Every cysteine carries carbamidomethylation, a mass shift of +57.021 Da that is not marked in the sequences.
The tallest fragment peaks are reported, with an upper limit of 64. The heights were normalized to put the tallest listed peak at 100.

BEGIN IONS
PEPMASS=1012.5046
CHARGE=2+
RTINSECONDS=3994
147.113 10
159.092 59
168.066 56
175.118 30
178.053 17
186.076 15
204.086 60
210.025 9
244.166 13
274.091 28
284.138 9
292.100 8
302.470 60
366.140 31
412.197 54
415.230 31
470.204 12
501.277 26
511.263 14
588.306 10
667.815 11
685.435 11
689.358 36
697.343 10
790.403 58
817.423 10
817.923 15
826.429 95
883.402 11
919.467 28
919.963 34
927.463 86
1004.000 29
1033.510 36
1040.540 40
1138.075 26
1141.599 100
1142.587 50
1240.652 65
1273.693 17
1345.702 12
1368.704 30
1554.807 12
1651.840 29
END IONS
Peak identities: 175.12 -> y1 +R, 501.28 -> y4 +PTQ, 588.31 -> y5 +S, 689.36 -> y6 +T, 790.40 -> y7 +T, 927.46 -> y8 +H, 1040.54 -> y9 +L, 1141.60 -> y10 +T, 1240.65 -> y11 +V, 1368.70 -> y12 +Q, 1554.81 -> y13 +W, 1651.84 -> y14 +P, 826.43 -> y14++, 919.47 -> y15++ +W, 470.20 -> b4, 883.40 -> b7 +WQV, 817.42 -> y14-H2O++, 817.92 -> y14-NH3++, 1004.00 -> precursor-NH3++, 284.14 -> int WP, 412.20 -> int PWQ, 511.26 -> int PWQV, 159.09 -> W immonium, 919.96 -> y15++ M+1
Proposed peptide: GEWPWQVTLHTTSPTQR (prob. 0.99)
PTMs: none; Monoisotopic mass: 2022.9912 Da; Precursor error: +1.7 ppm; Intensity explained: 64%; Protein's organism: Homo sapiens; Precursor neutral mass: 2022.995 Da; Stretches of unproven order: G1-E2, P14-Q16

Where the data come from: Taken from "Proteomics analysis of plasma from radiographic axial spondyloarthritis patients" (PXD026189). Sampled organism(s): Homo sapiens. Experimental condition: material: depleted plasma; time: baseline; treatment: none (pre-treatment); clinical group: axial spondyloarthritis, non-responder. Digested with trypsin. Data were collected on Q Exactive HF.